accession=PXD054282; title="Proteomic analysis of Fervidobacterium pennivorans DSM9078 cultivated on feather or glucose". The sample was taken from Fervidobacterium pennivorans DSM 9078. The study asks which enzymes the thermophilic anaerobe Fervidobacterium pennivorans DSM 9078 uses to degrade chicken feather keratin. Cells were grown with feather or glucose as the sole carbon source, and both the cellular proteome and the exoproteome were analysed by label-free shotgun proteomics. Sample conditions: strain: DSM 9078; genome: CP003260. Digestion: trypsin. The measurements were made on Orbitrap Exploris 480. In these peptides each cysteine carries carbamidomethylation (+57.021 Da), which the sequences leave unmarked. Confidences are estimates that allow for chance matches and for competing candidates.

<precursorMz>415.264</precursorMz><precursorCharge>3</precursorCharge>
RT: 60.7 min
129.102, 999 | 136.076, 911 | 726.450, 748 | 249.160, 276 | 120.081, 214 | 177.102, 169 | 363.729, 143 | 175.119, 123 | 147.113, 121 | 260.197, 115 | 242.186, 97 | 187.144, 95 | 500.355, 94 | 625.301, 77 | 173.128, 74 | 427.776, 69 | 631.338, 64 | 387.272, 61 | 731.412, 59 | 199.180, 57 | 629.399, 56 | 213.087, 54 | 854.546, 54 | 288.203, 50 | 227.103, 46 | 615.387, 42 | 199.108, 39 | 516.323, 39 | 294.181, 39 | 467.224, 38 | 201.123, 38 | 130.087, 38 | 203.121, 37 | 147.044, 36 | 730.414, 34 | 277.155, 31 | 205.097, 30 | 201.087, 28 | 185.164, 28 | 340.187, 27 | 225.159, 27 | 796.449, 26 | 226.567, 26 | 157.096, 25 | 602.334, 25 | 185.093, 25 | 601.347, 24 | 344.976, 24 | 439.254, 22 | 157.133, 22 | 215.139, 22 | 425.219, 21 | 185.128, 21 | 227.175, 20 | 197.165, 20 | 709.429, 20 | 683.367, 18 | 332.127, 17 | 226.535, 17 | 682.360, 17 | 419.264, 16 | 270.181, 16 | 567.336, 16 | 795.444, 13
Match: YILKPELVIR
Confidence in the match: near certain, 99%
Modifications: none
Share of listed intensity explained: 51%
Bond coverage: 8 of 9
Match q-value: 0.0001
Organism: Fervidobacterium pennivorans
Observed mass: 1242.770 Da
Ions assigned: 136.076 [imm. Y], 175.119 [y1], 199.108 [PE-CO internal], 199.180 [IL-CO internal], 227.103 [PE internal], 227.175 [IL internal], 242.186 [LK internal], 249.160 [a2], 277.155 [b2], 288.203 [y2], 340.187 [PEL internal], 363.729 [y6^2], 387.272 [y3], 419.264 [y7-NH3^2], 427.776 [y7^2], 439.254 [PELV internal], 500.355 [y4], 615.387 [b5], 629.399 [y5], 709.429 [y6-NH3], 726.450 [y6], 854.546 [y7]